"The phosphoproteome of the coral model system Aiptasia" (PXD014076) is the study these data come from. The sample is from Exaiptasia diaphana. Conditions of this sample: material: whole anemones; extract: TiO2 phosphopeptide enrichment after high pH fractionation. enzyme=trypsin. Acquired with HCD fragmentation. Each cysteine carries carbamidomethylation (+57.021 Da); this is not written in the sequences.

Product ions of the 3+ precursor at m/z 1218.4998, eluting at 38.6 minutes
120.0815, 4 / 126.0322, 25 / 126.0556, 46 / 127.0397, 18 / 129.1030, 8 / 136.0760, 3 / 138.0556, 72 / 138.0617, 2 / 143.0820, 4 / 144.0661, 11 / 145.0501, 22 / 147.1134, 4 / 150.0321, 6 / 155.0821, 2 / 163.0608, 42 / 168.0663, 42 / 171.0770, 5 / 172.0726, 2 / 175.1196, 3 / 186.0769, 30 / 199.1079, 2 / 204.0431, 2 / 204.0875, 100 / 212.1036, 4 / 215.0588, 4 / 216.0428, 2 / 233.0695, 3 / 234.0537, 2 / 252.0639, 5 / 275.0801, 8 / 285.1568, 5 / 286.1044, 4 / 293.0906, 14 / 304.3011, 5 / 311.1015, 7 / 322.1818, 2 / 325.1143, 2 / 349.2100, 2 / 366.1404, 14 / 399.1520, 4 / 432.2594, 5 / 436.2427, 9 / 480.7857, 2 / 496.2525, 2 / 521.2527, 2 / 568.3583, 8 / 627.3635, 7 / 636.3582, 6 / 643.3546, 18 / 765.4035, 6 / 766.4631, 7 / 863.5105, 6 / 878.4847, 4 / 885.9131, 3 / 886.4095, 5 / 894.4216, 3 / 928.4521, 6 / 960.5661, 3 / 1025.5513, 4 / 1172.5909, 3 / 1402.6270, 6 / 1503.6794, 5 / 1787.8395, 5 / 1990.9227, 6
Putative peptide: GN[Glycan:HexNAc2Hex9]LTDDM[Oxidation]FLESISTTK as its M+1 isotope
How sure: good, 90%
Formula: C145H238N20O85S; Intensity explained: 52%; Bond coverage: 10 of 15; Residues whose order the peaks leave open: G1-N2, T4-D6, S11-I12
Labelled peaks:
120.0815	Imm-F
129.1030	y1-H2O
138.0556	ox HexNAc fragment
144.0661	ox HexNAc fragment
147.1134	y1
168.0663	ox HexNAc-2H2O
172.0726	b2
186.0769	ox HexNAc-H2O
204.0875	ox HexNAc
285.1568	b3
349.2100	y3
366.1404	ox HexHexNAc
436.2427	y4
636.3582	y6
765.4035	y7
878.4847	y8
894.4216	Y0^2
1025.5513	y9
1172.5909	y10
1503.6794	y13
1787.8395	Y0
1990.9227	Y1